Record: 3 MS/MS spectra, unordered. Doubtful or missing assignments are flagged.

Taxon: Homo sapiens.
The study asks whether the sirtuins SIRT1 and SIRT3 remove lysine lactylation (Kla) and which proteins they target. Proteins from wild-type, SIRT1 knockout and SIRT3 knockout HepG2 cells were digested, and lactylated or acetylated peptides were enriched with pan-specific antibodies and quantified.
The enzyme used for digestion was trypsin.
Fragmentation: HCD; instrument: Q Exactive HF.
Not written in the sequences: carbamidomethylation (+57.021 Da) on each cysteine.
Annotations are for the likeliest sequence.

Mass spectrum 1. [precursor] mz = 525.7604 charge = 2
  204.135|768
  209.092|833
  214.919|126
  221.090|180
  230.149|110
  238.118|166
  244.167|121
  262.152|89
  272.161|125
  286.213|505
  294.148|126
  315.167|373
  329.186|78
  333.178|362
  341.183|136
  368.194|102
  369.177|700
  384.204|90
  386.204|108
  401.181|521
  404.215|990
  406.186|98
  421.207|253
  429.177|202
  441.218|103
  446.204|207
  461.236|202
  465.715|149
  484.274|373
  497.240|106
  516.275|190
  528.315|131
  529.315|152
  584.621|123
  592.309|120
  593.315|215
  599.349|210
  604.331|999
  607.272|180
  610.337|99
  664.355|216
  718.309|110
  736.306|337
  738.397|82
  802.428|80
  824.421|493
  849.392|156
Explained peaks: y2 at 204.135, b2-18 at 209.092, int(K(+72.02)A-28) at 244.167, int(K(+72.02)A) at 272.161, y3-18 at 315.167, y3 at 333.178, y6^2 at 384.204, y4-18 at 386.204, y4 at 404.215, int(GYK(+72.02)) at 421.207, b4-18 at 429.177, y8^2 at 461.236, y5 at 604.331, y7 at 824.421
ID: EPGYK(+72.02)AEGK
Confidence: 0.75
Could also be: something unlisted (0.25)

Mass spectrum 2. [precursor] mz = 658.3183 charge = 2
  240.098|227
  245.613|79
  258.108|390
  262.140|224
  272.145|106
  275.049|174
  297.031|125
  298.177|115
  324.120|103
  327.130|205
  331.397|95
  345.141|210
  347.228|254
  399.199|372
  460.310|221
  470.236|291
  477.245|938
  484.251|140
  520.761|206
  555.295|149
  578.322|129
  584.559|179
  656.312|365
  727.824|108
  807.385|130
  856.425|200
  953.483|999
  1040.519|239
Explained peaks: b3-18 at 258.108, y2 at 262.140, int(PK(+72.02)) at 298.177, b4-18 at 345.141, y3 at 399.199, y4 at 470.236, y7^2 at 477.245, int(PK(+72.02)W) at 484.251, y8^2 at 520.761, int(PK(+72.02)WA) at 555.295, y5 at 656.312, y6 at 856.425, y7 at 953.483, y8 at 1040.519
ID: SSTSPK(+72.02)WAHDK
Confidence: 0.75
Could also be: something unlisted (0.25)

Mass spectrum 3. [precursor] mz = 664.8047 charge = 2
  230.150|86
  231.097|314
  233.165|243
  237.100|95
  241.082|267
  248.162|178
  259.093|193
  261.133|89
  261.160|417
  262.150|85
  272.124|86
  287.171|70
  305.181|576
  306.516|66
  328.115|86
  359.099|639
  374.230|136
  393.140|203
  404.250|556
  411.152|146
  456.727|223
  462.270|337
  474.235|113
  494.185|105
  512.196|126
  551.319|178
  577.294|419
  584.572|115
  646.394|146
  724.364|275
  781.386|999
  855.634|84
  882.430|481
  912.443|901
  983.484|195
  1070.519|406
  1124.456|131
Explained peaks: a2 at 231.097, b2-18 at 241.082, b2 at 259.093, y2 at 262.150, b3-18 at 328.115, y3 at 462.270, y4 at 577.294, y5 at 724.364, y6 at 781.386, y7 at 882.430, y8 at 983.484, y9 at 1070.519
ID: EESTTGFDK(+72.02)SR
Confidence: 0.75
Could also be: something unlisted (0.25)